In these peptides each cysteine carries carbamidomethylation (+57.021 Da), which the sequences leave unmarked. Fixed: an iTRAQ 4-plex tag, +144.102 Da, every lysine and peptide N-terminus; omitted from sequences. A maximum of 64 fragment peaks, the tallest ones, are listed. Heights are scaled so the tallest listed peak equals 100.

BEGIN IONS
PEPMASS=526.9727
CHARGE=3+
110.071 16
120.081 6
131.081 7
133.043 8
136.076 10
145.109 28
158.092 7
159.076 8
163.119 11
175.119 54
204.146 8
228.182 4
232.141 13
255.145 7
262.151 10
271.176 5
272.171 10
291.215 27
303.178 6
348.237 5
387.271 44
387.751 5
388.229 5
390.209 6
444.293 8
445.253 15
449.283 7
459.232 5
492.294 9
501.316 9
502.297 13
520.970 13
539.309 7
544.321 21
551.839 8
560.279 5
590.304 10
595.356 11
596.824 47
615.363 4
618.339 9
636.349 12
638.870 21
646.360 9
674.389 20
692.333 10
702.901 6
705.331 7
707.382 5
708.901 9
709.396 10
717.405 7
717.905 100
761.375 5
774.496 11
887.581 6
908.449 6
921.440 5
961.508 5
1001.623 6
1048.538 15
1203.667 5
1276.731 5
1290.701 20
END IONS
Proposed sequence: SASSTNLKDVLR
ID confidence: confident, 99%
Mods: only the fixed ones | Elemental formula: C61[13C]6H119N19[15N]2O22 | Calculated mass: 1577.8981 Da | Precursor mass error: -1.1 ppm | Matched intensity: 51% | Bond coverage: 11 of 11 | Precursor neutral mass: 1577.896 Da
Ions assigned: 175.119 -> y1, 387.271 -> y3, 502.297 -> y4, 774.496 -> y5, 387.751 -> y5^2+, 887.581 -> y6, 444.293 -> y6^2+, 1001.623 -> y7, 501.316 -> y7^2+, 551.839 -> y8^2+, 595.356 -> y9^2+, 1276.731 -> y10, 638.870 -> y10^2+, 674.389 -> y11^2+, 232.141 -> b1, 303.178 -> b2, 390.209 -> b3, 692.333 -> b6, 539.309 -> b8^2+, 596.824 -> b9^2+, 646.360 -> b10^2+, 702.901 -> b11^2+, 158.092 -> y1-NH3, 271.176 -> y2-NH3, 459.232 -> b4-H2O, 560.279 -> b5-H2O, 204.146 -> a1, 520.970 -> precursor-H2O^3+, 131.081 -> AS-CO internal, 159.076 -> AS internal, 388.229 -> KD internal, 145.109 -> tag ion

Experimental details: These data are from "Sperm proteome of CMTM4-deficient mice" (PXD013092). Organism of origin: Mus musculus. Experimental condition: material: sperm; itraq mix: Cmtm4 knockout and wild type. Digestion was done with trypsin. Mass spectrometer used: Q Exactive.